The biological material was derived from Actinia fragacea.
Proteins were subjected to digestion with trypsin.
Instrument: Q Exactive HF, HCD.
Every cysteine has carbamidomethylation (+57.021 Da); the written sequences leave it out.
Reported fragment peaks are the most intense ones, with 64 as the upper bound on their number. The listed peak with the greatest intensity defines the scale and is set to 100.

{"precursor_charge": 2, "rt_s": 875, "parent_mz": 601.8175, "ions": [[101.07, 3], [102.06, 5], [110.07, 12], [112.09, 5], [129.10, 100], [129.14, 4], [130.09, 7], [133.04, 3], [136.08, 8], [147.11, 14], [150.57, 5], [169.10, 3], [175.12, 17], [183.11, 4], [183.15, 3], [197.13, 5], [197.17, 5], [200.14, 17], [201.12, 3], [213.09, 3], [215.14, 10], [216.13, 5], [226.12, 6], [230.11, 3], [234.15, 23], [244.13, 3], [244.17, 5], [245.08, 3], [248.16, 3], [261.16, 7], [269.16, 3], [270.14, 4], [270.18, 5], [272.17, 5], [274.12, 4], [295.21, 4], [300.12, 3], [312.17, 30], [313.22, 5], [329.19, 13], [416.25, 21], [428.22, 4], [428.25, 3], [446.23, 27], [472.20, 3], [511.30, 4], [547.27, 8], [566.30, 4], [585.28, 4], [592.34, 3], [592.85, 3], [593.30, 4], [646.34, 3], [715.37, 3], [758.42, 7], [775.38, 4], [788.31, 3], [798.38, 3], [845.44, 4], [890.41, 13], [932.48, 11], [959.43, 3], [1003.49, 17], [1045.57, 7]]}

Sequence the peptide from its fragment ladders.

The precursor ion (m/z 601.8175, charge 2+) has a neutral mass of 1201.620 Da.

y ions: C-terminus first, starting mass water plus a proton (19.018):
y1 147.11: +128.09 = K
y2 234.15: +87.04 = S
y4 446.23: +212.08 = a gap, perhaps D + P
y5 547.27: +101.04 = T
y6 646.34: +99.07 = V
y7 775.38: +129.04 = E
y8 890.41: +115.03 = D
y9 1003.49: +113.08 = L/I
What is left from the last y ion to MH+: 199.14 = a gap, perhaps A + K

b fragments, read from the N-terminus, starting with one proton (1.007):
b2 200.14: +199.13 = a gap, perhaps A + K
b3 313.22: +113.08 = L/I
b4 428.25: +115.03 = D

Putting the steps together: [199.13]LDEVT[212.08]SK. This is not a full sequence. I and L are not distinguished.

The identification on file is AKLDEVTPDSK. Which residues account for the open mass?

AK accounts for the 199.13 gap (calc. 199.132).
PD accounts for the 212.08 gap (calc. 212.080).
Total: 1201.619 Da calculated, 1201.620 Da from the precursor.

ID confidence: 0.99
Interpreted peaks: y1-H2O = 129.10, y4 = 446.23, y2 = 234.15, y9 = 1003.49, b2 = 200.14, y1 = 147.11, y8 = 890.41, y5 = 547.27, y1-NH3 = 130.09, b3 = 313.22, y2-H2O = 216.13, imm. E = 102.06, b3-H2O = 295.21, precursor-NH3++ = 593.30, y7 = 775.38, y4-H2O = 428.22, b2-NH3 = 183.11, y10++ = 566.30, b5-H2O++ = 270.14, y6 = 646.34, b4 = 428.25, PDS internal = 300.12